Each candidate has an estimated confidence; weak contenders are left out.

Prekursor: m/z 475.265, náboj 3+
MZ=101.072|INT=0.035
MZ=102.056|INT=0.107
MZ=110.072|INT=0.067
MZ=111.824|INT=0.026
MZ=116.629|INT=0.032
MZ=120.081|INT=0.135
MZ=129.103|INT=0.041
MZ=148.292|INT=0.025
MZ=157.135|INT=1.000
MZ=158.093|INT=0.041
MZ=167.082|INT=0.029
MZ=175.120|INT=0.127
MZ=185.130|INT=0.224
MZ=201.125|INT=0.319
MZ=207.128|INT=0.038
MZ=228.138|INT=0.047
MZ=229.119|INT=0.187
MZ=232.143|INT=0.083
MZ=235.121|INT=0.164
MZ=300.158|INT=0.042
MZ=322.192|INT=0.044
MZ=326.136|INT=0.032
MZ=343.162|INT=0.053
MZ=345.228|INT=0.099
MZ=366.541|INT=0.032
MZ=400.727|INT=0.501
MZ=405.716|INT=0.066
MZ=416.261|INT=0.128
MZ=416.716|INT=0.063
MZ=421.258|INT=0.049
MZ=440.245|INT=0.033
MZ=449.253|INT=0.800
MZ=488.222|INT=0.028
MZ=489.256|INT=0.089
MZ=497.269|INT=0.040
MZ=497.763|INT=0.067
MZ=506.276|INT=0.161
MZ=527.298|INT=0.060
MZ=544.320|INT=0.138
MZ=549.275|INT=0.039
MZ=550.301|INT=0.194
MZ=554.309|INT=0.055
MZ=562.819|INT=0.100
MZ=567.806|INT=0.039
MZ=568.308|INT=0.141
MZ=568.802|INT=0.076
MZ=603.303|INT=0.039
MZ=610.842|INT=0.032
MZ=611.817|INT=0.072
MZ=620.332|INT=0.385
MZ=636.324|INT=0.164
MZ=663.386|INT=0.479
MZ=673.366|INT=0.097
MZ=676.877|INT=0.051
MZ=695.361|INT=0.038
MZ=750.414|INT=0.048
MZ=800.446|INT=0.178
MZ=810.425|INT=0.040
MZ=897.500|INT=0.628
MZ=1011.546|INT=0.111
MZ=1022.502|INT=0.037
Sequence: ALDLNPHLEVFR
Confidence in the match: confident, 99%
PTMs: none; Formula: C65H102N18O18; Monoisotopic mass: 1422.7619 Da; Share of listed intensity explained: 78%; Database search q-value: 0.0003; Source protein: Chaperone protein HtpG (htpG, A0A4P6HHB8); Measured neutral mass: 1422.773 Da; Termini: one end was not made by the enzyme
Peak labels: 102.056 Imm-E | 110.072 Imm-H | 120.081 Imm-F | 157.135 a2 | 158.093 y1-NH3 | 175.120 y1 | 185.130 b2 | 201.125 internal-LD-CO | 228.138 internal-LN | 229.119 internal-LD | 235.121 internal-PH | 300.158 b3 | 322.192 y2 | 343.162 internal-DLN | 400.727 y6++ | 421.258 y3 | 440.245 y7-H2O++ | 449.253 y7++ | 497.269 y8-H2O++ | 497.763 y8-NH3++ | 506.276 y8++ | 550.301 y4 | 554.309 y9-NH3++ | 562.819 y9++ | 611.817 y10-NH3++ | 620.332 y10++ | 663.386 y5 | 676.877 y11++ | 800.446 y6 | 897.500 y7 | 1011.546 y8

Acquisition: The sample: material: cells; genotype: wild type; treatment: electron donor: ethanol; dose: 20 mM; medium: sulfate basal medium with cobalt and vitamin B12; time: mid-exponential phase. enzyme=trypsin. Note that the data were acquired on Orbitrap Exploris 480 with HCD fragmentation.